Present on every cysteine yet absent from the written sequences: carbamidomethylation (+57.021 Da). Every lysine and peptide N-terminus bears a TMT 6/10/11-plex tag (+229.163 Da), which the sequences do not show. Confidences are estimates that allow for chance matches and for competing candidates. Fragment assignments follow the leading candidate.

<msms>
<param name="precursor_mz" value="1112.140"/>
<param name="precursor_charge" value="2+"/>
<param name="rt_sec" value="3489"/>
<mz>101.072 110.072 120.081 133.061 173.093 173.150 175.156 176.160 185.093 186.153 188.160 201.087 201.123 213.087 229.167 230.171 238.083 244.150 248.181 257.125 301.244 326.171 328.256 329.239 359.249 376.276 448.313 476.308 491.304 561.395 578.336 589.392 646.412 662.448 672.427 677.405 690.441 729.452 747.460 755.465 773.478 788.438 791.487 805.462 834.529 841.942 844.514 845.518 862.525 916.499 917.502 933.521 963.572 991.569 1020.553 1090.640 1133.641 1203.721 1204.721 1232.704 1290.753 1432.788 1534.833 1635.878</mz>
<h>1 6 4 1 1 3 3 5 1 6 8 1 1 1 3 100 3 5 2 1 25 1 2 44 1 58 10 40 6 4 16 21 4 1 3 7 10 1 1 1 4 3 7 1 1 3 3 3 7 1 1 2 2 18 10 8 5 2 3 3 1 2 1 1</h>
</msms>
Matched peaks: 376.276 is y1+; 491.304 is y2+; 578.336 is y3+; 677.405 is y4+; 805.462 is y5+; 933.521 is y6+; 1020.553 is y7+; 1133.641 is y8+; 1232.704 is y9+; 1432.788 is y11+; 329.239 is b1+; 476.308 is b2+; 589.392 is b3+; 690.441 is b4+; 791.487 is b5+; 862.525 is b6+; 991.569 is b7+; 1090.640 is b8+; 1203.721 is b9+; 1290.753 is b10+; 359.249 is y1-NH3+; 788.438 is y5-NH3+; 916.499 is y6-NH3+; 672.427 is b4-H2O+; 773.478 is b5-H2O+; 844.514 is b6-H2O+; 301.244 is a1+; 448.313 is a2+; 561.395 is a3+; 662.448 is a4+; 834.529 is a6+; 963.572 is a7+; 173.093 is int(TA); 201.087 is int(AE); 201.123 is int(IS); 257.125 is int(QQ); 101.072 is Q immonium; 120.081 is F immonium; 230.171 is intact tag; 845.518 is b6-H2O+ 13C; 917.502 is y6-NH3+ 13C; 1204.721 is b9+ 13C
Best match: VFLTTAEVISQQVSDK (99%)
Modifications: only the fixed ones | Calculated mass: 2222.2564 Da | Backbone bonds with an ion: 15 of 15 | From protein: NADP-dependent malic enzyme (Me1, P06801) | Species: Mus musculus | Measured neutral mass: 2222.265 Da | Order taken from the database: none

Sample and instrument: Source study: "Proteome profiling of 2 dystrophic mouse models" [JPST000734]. The origin of the sample is Mus musculus. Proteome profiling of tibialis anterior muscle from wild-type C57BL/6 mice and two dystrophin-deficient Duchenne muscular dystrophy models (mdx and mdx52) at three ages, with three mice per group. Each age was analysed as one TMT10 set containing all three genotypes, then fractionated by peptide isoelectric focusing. Conditions of this sample: strain: C57BL/6 background; material: tibialis anterior muscle; health: mixed: healthy and Duchenne muscular dystrophy models; multiplexed genotypes: wild type, mdx, mdx52 (3 mice each); fraction: IEF fraction 43. The protease used was trypsin. For these measurements the instrument was Q Exactive and fragmentation was done by HCD.